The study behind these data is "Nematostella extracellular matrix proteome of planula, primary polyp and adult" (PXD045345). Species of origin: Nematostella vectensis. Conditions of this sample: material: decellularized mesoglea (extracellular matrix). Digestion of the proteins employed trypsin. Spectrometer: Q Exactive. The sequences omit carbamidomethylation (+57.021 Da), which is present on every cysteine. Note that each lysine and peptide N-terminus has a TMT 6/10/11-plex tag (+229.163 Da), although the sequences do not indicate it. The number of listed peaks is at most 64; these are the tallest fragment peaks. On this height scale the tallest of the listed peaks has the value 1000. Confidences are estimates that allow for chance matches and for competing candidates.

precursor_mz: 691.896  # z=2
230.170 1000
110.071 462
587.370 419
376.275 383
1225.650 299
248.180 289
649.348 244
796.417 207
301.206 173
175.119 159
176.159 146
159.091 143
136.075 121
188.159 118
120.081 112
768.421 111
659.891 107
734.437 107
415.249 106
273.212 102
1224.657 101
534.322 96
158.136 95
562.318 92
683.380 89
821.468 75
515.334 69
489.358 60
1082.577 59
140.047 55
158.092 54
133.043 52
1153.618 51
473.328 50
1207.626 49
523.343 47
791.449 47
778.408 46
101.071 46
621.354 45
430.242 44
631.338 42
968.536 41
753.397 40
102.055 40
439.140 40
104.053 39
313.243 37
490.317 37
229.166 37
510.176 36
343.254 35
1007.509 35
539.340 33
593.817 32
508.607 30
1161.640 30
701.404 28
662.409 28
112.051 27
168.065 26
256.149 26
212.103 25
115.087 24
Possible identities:
1. ANFSFPNK (confident, 99%)
Modified residues: only the fixed ones; Monoisotopic mass: 1381.7760 Da; Matched intensity: 52%; Bond coverage: 7 of 7; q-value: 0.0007; Precursor neutral mass: 1381.777 Da; Residues the ladder does not order: none
Identified fragments:
376.275,y1+
490.317,y2+
587.370,y3+
734.437,y4+
821.468,y5+
968.536,y6+
1082.577,y7+
301.206,b1+
415.249,b2+
562.318,b3+
649.348,b4+
796.417,b5+
1007.509,b7+
631.338,b4-H2O+
778.408,b5-H2O+
273.212,a1+
534.322,a3+
621.354,a4+
768.421,a5+
683.380,precursor-NH3++
120.081,F immonium
230.170,whole tag